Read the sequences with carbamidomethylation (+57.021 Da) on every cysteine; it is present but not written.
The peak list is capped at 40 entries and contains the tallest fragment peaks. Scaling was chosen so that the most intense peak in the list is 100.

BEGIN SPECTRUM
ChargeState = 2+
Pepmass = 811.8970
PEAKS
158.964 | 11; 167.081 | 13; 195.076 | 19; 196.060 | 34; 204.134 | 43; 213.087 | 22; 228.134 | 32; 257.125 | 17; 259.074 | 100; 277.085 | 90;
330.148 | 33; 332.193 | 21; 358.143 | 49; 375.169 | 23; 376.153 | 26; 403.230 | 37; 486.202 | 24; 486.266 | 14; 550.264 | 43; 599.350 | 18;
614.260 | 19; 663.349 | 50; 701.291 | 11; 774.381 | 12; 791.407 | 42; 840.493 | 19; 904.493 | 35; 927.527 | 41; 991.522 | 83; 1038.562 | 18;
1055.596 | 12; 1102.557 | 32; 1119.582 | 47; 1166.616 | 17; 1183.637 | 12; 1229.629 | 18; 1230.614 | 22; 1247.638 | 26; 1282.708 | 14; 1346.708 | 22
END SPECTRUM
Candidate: EM(ox)VQQSLQLM(ox)AQGK
ID confidence: 0.99
Elemental formula: C66H115N19O24S2 | Backbone bonds with an ion: 11 of 13 | Source protein: histidine kinase (NVIE_001040, A0A060HFY7)
Fragment assignments: 204.134 [y2]; 213.087 [b2-CH4SO]; 228.134 [int(VQ)]; 257.125 [int(QQ)]; 259.074 [b2-H2O]; 277.085 [b2]; 332.193 [y3]; 358.143 [b3-H2O]; 375.169 [int(M(ox)VQ)]; 376.153 [b3]; 403.230 [y4]; 486.202 [b4-H2O]; 486.266 [y5-CH4SO]; 550.264 [y5]; 599.350 [y6-CH4SO]; 614.260 [b5-H2O]; 663.349 [y6]; 701.291 [b6-H2O]; 774.381 [y7-NH3]; 791.407 [y7]; 840.493 [y8-CH4SO]; 904.493 [y8]; 927.527 [y9-CH4SO]; 991.522 [y9]; 1102.557 [y10-NH3]; 1119.582 [y10]; 1183.637 [y11-CH4SO]; 1229.629 [y11-H2O]; 1230.614 [y11-NH3]; 1247.638 [y11]; 1282.708 [y12-CH4SO]; 1346.708 [y12]

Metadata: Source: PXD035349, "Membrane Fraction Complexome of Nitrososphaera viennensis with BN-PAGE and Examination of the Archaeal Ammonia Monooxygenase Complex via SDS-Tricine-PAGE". Sample species: Nitrososphaera viennensis EN76. The sample: strain: EN76; material: membrane fraction; medium: freshwater medium with ammonium chloride and pyruvate; setting: continuous bioreactor culture; extract: n-dodecyl-beta-D-maltoside solubilised membrane proteins, gel bands. Digestion enzyme: trypsin. Which instrument? Q Exactive HF. Where isotope peaks gave a fragment's charge, it was converted to its singly charged m/z.